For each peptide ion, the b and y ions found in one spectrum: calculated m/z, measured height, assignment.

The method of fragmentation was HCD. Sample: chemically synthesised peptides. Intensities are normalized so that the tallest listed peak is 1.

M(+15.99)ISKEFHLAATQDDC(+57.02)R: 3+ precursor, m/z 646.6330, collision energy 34
175.119 = 0.22 y1
261.127 = 0.15 b2
335.150 = 1.00 y2
348.159 = 0.06 b3
376.686 = 0.08 b6++
445.215 = 0.27 b7++
450.177 = 0.22 y3
476.254 = 0.02 b4
501.758 = 0.10 b8++
537.276 = 0.07 b9++
565.203 = 0.16 y4
572.795 = 0.03 b10++
593.767 = 0.05 y10++
605.296 = 0.05 b5
623.318 = 0.02 b11++
667.301 = 0.03 y11++
693.262 = 0.19 y5
731.823 = 0.03 y12++
752.365 = 0.13 b6
794.310 = 0.42 y6
795.870 = 0.02 y13++
802.375 = 0.02 b14++
839.386 = 0.19 y14++
865.347 = 0.61 y7
889.424 = 0.12 b7
936.384 = 0.95 y8
1002.508 = 0.02 b8
1049.468 = 0.34 y9
1186.527 = 0.07 y10
1333.595 = 0.04 y11

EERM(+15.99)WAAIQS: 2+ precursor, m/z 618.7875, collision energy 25
106.050 = 0.02 y1
234.108 = 0.46 y2
347.193 = 0.11 y3
410.176 = 0.06 b6++
415.194 = 0.07 b3
418.230 = 0.04 y4
445.695 = 0.28 b7++
502.237 = 0.23 b8++
566.266 = 0.18 b9++
748.308 = 0.05 b5
819.345 = 0.26 b6
890.383 = 0.84 b7
978.483 = 0.02 y8
1003.467 = 1.00 b8

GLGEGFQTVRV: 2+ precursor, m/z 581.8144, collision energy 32
171.113 = 0.26 b2
228.134 = 0.21 b3
274.187 = 0.19 y2
301.685 = 0.02 y5++
357.177 = 0.05 b4
373.256 = 0.09 y3
468.251 = 0.01 y8++
474.303 = 0.34 y4
496.762 = 0.02 y9++
523.275 = 0.02 b10++
602.362 = 0.45 y5
749.430 = 0.23 y6
806.452 = 1.00 y7
935.495 = 0.17 y8
992.516 = 0.93 y9